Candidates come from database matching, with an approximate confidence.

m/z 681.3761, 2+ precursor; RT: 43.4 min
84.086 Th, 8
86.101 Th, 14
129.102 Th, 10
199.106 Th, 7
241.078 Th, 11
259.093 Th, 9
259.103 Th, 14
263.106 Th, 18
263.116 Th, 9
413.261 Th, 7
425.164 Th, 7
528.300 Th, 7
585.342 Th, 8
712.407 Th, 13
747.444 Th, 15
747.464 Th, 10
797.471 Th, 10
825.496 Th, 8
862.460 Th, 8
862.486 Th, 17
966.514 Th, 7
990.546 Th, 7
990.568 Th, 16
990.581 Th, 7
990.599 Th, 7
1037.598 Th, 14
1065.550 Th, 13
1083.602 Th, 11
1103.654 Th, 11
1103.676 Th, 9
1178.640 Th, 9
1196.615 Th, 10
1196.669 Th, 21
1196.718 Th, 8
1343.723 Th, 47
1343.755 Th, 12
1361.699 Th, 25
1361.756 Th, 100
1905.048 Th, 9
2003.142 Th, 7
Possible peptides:
1. EEIKDNRVVLF 99%
Modified residues: none
Molecular formula: C61H100N16O19
Calculated mass: 1360.7351 Da
Mass error: +1.9 ppm
Matched intensity: 23%
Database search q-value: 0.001
Residues whose order the peaks leave open: N6-L10
Peak annotations: 241.08 is b2-H2O; 259.09 is b2; 747.44 is y6; 862.49 is y7; 966.51 is b8-H2O; 990.57 is y8; 1065.55 is b9-H2O; 1103.65 is y9; 1178.64 is b10-H2O; 1196.67 is b10

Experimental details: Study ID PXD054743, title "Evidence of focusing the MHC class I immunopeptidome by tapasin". The specimen is from Homo sapiens. The sample: strain: LCL 721.220; material: B-lymphoblast cell line; genotype: HLA-B*44:05 with tapasin; extract: MHC class I immunoaffinity purified peptides, acid eluted; fraction: 2. Data were acquired on peptides that had not been treated with a protease. Instrument: TripleTOF 5600.